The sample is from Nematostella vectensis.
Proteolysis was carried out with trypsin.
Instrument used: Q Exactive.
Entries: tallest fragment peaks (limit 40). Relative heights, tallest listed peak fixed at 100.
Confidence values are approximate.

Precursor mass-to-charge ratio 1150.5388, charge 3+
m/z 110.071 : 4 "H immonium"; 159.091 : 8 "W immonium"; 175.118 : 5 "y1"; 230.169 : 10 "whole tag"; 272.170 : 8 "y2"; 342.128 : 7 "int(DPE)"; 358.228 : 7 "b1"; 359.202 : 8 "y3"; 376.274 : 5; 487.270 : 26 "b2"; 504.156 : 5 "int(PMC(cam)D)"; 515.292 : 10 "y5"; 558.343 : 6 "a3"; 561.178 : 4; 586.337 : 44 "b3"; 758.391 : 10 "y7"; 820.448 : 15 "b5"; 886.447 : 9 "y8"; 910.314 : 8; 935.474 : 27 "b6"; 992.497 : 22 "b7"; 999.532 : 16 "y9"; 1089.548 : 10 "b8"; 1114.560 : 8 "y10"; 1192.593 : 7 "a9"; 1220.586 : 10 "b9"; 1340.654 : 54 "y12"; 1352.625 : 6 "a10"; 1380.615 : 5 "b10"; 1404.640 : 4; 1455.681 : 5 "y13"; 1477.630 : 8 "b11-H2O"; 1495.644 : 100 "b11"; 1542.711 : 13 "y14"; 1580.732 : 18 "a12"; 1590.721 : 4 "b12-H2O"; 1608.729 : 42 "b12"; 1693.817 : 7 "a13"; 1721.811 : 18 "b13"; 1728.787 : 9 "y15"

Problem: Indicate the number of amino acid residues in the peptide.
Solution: Length: 28 residues.

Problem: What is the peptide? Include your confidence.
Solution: (tmt)-QEVPHDGPMC(cam)DLLWSDPEDIQGWGVSPR, high, 99%

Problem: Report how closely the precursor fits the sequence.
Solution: The calculated m/z equals 1150.5412; accordingly, the error equals -2.1 ppm.

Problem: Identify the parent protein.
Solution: Serine/threonine-protein phosphatase (NEMVEDRAFT_v1g177129, A7RFC7), residues 184 to 211.